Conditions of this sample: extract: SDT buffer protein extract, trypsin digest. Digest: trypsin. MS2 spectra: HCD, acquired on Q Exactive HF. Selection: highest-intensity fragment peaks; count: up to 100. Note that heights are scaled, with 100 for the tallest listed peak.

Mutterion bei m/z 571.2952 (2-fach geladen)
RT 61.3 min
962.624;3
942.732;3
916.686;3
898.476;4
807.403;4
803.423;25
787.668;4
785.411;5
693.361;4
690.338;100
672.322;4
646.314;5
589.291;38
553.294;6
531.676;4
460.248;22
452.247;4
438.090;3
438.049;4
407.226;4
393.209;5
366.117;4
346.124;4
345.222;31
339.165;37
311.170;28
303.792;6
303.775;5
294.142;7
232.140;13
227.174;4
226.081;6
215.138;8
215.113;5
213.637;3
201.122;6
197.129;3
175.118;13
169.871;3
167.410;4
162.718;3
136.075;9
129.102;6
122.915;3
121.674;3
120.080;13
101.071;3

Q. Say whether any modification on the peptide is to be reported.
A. Yes: cyclisation to pyroglutamate on the N-terminus.

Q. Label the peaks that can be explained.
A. y6 690.338 | y5 589.291 | b3 339.165 | y3 345.222 | a3 311.170 | y7 803.423 | y4 460.248 | y2 232.140 | y1 175.118 | internal LT 215.138 | b5 553.294 | b2 226.081 | y7-H2O(2+) 393.209 | y2-NH3 215.113 | y7-H2O 785.411 | y6-H2O 672.322 | internal LL 227.174 | internal TED 346.124 | b4 452.247 | imm(Q) 101.071 | internal LT-H2O 197.129

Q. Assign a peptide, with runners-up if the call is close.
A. (-17.03)-QNLLTEDLGR (0.99)

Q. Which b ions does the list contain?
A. b2, b3, b4 and b5.

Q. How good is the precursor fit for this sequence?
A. The calculated m/z equals 571.2960; accordingly, the error equals -1.4 ppm.

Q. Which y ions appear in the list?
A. y1, y2, y3, y4, y5, y6 and y7.